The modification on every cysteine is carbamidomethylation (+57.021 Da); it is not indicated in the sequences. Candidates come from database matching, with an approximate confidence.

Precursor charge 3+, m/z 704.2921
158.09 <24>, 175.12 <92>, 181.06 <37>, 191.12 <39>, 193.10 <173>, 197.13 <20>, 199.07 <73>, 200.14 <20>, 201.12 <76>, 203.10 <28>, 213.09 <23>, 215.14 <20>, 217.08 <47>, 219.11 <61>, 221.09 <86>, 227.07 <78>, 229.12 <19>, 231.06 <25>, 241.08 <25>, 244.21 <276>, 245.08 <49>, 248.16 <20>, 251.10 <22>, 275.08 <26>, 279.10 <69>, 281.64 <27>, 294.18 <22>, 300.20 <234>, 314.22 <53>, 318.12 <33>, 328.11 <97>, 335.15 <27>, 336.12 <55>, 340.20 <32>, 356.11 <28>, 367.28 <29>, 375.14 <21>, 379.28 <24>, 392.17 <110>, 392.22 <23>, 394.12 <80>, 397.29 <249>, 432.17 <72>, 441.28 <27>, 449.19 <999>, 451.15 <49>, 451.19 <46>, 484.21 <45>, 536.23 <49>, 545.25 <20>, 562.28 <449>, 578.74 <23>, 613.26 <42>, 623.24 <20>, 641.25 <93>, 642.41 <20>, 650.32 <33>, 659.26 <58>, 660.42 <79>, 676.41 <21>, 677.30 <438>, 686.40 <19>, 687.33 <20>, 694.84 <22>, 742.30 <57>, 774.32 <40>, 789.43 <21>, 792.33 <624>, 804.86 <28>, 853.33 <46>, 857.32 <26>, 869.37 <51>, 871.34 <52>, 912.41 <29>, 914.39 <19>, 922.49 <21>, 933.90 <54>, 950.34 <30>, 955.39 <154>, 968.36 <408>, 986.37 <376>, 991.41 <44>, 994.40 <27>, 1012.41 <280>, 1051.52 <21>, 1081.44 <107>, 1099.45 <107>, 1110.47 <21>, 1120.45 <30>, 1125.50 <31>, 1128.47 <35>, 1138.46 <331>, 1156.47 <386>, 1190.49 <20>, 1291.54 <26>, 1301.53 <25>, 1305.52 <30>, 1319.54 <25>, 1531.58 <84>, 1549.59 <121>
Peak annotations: 175.12 -> y1+ | 335.15 -> y2+ | 392.17 -> y3+ | 449.19 -> y4+ | 562.28 -> y5+ | 281.64 -> y5++ | 677.30 -> y6+ | 792.33 -> y7+ | 955.39 -> y8+ | 1012.41 -> y9+ | 1125.50 -> y10+ | 804.86 -> y14++ | 869.37 -> y15++ | 933.90 -> y16++ | 991.41 -> y17++ | 245.08 -> b2+ | 659.26 -> b5+ | 871.34 -> b7+ | 986.37 -> b8+ | 1099.45 -> b9+ | 1156.47 -> b10+ | 578.74 -> b10++ | 1319.54 -> b11+ | 1549.59 -> b13+ | 158.09 -> y1-NH3+ | 318.12 -> y2-NH3+ | 375.14 -> y3-NH3+ | 432.17 -> y4-NH3+ | 545.25 -> y5-NH3+ | 774.32 -> y7-H2O+ | 994.40 -> y9-H2O+ | 227.07 -> b2-H2O+ | 356.11 -> b3-H2O+ | 641.25 -> b5-H2O+ | 853.33 -> b7-H2O+ | 968.36 -> b8-H2O+ | 1081.44 -> b9-H2O+ | 1138.46 -> b10-H2O+ | 1301.53 -> b11-H2O+ | 1531.58 -> b13-H2O+ | 217.08 -> a2+ | 1291.54 -> a11+ | 193.10 -> internal GY-CO | 201.12 -> internal DL-CO | 213.09 -> internal PD | 221.09 -> internal GY | 229.12 -> internal DL | 231.06 -> internal DD | 251.10 -> internal YD-CO | 275.08 -> internal GGC | 279.10 -> internal YD | 328.11 -> internal PDD | 336.12 -> internal GYD | 394.12 -> internal YDD | 451.15 -> internal GYDD | 484.21 -> internal RPDD
Proposed peptide: EDEERPDDLGYDDIGGCR (secure)
PTMs: only the fixed ones
Elemental formula: C84H127N25O37S
Backbone bonds with an ion: 16 of 17
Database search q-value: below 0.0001
Source protein: Cdc48-like protein, putative (EHI_176970, C4LY22)
Observed mass: 2109.854 Da

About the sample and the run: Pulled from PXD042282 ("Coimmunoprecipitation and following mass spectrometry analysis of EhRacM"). Sample organism: Entamoeba histolytica HM-1:IMSS. Recorded for this sample: strain: HM-1:IMSS; material: trophozoites; genotype: empty vector (pEhEx-HA mock); treatment: DSP crosslinking; medium: BIS medium; extract: anti-HA co-immunoprecipitation eluate. Enzyme used for proteolysis: trypsin. The instrument in this experiment was Orbitrap Fusion Lumos.